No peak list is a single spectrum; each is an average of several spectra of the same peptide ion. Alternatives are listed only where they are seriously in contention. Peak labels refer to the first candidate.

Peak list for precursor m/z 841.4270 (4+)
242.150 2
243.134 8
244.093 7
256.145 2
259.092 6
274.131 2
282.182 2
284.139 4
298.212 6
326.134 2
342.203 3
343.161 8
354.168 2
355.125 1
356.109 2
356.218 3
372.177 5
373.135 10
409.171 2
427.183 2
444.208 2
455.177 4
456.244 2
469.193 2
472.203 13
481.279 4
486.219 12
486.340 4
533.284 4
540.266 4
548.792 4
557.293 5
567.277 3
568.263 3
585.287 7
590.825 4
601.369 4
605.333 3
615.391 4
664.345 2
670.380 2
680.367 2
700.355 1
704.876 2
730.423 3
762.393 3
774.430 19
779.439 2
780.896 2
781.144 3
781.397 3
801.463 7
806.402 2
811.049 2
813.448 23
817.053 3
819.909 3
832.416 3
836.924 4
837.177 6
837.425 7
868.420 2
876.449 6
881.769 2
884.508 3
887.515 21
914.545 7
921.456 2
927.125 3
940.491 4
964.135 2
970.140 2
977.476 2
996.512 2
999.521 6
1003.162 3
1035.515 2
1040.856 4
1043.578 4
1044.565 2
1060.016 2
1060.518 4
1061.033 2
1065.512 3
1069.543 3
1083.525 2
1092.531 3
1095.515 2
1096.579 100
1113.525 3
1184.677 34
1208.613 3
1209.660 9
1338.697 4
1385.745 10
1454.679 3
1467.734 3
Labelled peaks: 243.134 b2; 356.218 b3; 590.825 y10++; 615.391 y5; 704.876 y12++; 730.423 y6; 762.393 y13++; 780.896 y26++++; 781.144 y26++++ M+1; 781.397 y26++++ M+2; 801.463 y7; 806.402 b13++; 817.053 b20+++; 819.909 y14++; 836.924 prec-H2O++++; 837.177 prec-NH3++++; 837.425 prec-NH3++++ M+1; 876.449 y15++; 914.545 y8; 927.125 y23+++; 940.491 y16++; 970.140 y24+++; 1003.162 y25+++; 1040.856 y26+++; 1043.578 y9; 1044.565 y9 M+1; 1083.525 b18-NH3++; 1095.515 b9-H2O; 1113.525 b9
Match: EILVEHYDNIEQKIDDIDHEIADLQAKR (almost certain)
PTMs: none; Elemental formula: C146H232N40O51; Monoisotopic mass: 3361.6790 Da; Matched intensity: 20%; Backbone bonds with an ion: 16 of 27; Protein match: Proline/betaine transporter (proP, P0C0L7); Protein's organism: Escherichia coli

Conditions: In terms of species, the sample is from Escherichia coli. Ions fragmented via HCD.